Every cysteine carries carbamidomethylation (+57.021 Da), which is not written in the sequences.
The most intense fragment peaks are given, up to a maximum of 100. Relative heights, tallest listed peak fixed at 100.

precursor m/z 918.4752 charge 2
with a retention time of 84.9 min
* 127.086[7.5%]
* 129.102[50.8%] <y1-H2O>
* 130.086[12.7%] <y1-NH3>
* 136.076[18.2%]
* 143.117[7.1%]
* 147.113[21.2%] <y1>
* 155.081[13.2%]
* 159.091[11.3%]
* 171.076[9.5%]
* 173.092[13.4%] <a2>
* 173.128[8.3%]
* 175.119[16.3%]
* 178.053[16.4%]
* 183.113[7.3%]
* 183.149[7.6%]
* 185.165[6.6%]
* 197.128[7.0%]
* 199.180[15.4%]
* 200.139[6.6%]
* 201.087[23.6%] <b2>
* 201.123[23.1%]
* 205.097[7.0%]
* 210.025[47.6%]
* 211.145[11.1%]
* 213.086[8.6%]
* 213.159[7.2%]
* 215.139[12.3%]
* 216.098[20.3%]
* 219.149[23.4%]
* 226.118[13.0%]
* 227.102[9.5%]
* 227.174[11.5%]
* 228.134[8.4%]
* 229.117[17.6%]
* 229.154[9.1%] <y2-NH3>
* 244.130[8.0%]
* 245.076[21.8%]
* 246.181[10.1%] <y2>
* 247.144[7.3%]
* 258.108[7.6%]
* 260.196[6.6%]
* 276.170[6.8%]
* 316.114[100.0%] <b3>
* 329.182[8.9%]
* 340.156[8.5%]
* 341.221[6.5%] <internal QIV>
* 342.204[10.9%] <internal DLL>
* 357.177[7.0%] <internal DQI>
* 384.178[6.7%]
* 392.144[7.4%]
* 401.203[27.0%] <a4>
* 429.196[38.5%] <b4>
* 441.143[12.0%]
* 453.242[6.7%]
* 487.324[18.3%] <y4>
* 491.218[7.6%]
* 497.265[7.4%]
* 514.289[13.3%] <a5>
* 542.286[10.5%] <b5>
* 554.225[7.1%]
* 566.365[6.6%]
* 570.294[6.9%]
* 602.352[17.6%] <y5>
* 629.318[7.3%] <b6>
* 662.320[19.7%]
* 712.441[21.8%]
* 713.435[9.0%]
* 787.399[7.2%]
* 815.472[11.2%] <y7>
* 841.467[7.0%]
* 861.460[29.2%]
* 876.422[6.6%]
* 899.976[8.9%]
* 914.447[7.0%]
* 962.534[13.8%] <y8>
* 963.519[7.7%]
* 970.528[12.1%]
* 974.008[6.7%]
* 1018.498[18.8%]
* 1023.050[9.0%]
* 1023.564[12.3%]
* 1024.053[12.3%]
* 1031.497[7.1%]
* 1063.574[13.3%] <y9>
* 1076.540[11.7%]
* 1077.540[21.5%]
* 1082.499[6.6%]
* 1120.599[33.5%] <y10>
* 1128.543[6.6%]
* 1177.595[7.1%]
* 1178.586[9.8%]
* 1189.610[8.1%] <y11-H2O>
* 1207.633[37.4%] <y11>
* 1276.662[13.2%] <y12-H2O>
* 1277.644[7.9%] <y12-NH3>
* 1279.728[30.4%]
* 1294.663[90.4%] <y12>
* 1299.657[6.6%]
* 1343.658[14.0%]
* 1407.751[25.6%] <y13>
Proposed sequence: AEDLLSSGTFNVDQIVK 99%
Mods: none
Chemical formula: C80H130N20O29
Monoisotopic mass: 1834.9313 Da
Error: +2.5 ppm
Protein's organism: Homo sapiens
Neutral mass: 1834.936 Da

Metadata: Organism of origin: Homo sapiens. Recorded for this sample: material: lung tissue; clinical group: adjacent non-malignant lung tissue; method: nanoLC-MS/MS, Q Exactive Plus, data-dependent, label-free. Fragmentation used: HCD.